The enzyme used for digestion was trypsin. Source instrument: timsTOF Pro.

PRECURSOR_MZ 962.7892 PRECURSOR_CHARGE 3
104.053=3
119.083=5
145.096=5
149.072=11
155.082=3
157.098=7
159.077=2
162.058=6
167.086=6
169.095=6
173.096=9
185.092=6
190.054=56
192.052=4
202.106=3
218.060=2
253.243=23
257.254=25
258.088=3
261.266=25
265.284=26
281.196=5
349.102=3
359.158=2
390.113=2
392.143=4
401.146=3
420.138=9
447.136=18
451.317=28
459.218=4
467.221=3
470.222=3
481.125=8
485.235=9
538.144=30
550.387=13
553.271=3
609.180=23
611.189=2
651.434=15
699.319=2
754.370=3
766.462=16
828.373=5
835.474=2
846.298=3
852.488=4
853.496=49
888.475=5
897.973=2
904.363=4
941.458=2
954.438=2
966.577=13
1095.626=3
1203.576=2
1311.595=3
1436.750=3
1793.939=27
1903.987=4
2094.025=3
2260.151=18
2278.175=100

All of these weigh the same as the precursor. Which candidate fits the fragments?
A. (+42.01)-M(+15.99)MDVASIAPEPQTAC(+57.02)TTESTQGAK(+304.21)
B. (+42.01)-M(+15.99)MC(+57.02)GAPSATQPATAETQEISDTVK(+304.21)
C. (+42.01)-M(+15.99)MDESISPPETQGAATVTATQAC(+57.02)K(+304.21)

(+42.01)-M(+15.99)MC(+57.02)GAPSATQPATAETQEISDTVK(+304.21), option B.

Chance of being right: 0.90
Could also be: (+42.01)-MM(+15.99)C(+57.02)GAPSATQPATAETQEISDTVK(+304.21) [0.05]
Interpreted peaks (top candidate): 104.053: immonium M; 157.098: internal PS-CO; 159.077: internal SA; 162.058: a1; 169.095: internal AP; 185.092: internal PS; 190.054: b1; 218.060: internal C(+57.02)G; 349.102: internal MC(+57.02)G; 359.158: internal ETQ; 420.138: internal MC(+57.02)GA; 451.317: y1; 470.222: internal PATAE; 481.125: b3; 485.235: internal PSATQ; 538.144: b4; 550.387: y2; 609.180: b5; 651.434: y3; 766.462: y4; 835.474: y5-H2O; 846.298: b8-H2O; 853.496: y5; 888.475: y14-H2O^2; 941.458: prec-CH4SO^3; 966.577: y6; 1095.626: y7; 1436.750: y10-NH3; 1793.939: y14; 1903.987: y15-H2O; 2260.151: y19-H2O; 2278.175: y19